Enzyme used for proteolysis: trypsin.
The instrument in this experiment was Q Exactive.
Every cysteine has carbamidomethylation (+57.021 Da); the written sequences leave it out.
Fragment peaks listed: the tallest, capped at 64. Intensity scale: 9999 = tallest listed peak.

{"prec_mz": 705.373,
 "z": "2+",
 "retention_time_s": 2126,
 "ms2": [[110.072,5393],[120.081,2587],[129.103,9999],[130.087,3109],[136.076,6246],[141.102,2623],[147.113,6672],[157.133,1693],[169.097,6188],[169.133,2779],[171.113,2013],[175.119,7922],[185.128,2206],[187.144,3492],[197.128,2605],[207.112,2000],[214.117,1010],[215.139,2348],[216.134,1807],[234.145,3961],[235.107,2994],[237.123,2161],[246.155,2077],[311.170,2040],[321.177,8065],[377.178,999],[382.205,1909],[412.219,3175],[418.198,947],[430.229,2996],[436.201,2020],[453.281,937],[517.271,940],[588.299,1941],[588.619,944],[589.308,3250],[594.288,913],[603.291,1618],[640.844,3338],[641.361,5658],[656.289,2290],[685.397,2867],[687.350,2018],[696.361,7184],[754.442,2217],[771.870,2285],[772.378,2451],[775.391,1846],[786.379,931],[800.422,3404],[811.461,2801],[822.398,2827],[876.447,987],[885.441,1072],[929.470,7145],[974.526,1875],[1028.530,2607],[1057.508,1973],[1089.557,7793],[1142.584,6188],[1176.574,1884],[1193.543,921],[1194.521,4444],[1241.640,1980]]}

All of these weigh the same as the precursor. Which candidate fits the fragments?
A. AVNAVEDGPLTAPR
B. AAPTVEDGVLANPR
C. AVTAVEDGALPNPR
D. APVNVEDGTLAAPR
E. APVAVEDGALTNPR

D - APVNVEDGTLAAPR. Matched b and y fragment ions: 2 for A, 1 for B, 2 for C, 9 for D and 4 for E.

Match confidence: 98%
Annotation: a2 141.102, b2 169.097, y1 175.119, int(PVN) 311.170, b4 382.205, y7 685.397, p-H2O(2+) 696.361, y8 800.422, y9 929.470, y10 1028.530, y11 1142.584, y12 1241.640
Likely also present: ERILEIGYDSSK, charge 2, m/z 705.37; its peaks: y1 147.113, y2 234.145, y3 321.177, y4 436.201, b5 641.361, y6 656.289, b6 754.442, b7 811.461, b8 974.526, b9 1089.557